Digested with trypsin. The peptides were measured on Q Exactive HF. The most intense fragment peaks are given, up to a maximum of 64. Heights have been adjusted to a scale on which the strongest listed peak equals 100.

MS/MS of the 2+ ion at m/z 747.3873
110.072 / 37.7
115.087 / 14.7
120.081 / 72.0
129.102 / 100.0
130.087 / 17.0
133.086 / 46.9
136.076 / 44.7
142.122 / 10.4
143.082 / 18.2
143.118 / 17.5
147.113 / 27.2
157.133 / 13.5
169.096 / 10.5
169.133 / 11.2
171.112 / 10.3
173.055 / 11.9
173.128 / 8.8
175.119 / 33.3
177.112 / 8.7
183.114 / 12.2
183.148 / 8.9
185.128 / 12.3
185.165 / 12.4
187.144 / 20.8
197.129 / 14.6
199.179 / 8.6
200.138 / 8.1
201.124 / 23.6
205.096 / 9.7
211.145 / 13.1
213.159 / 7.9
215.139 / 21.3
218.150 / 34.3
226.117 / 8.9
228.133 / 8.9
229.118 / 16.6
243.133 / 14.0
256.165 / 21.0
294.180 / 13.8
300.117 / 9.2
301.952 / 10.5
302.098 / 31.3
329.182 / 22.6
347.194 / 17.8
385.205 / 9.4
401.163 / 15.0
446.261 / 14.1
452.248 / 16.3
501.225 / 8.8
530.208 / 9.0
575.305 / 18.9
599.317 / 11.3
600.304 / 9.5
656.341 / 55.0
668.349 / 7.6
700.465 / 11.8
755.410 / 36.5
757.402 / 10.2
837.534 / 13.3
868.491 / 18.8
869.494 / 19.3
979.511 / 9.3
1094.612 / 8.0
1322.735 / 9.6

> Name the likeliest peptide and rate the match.
1) EGDPVQLVGFGTFK (very high, 99%)

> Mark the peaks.
129.102 y1-H2O, 120.081 Imm-F, 656.341 y6, 755.410 y7, 302.098 b3, 147.113 y1, 869.494 y8 M+1, 868.491 y8, 130.087 y1-NH3, 452.248 y4, 294.180 y2, 599.317 y5, 979.511 y9-NH3

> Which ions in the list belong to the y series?
y1, y2, y4, y5, y6, y7 and y8.

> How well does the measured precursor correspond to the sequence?
+2.6 ppm, based on a calculated m/z of 747.3854.

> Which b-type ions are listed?
b3.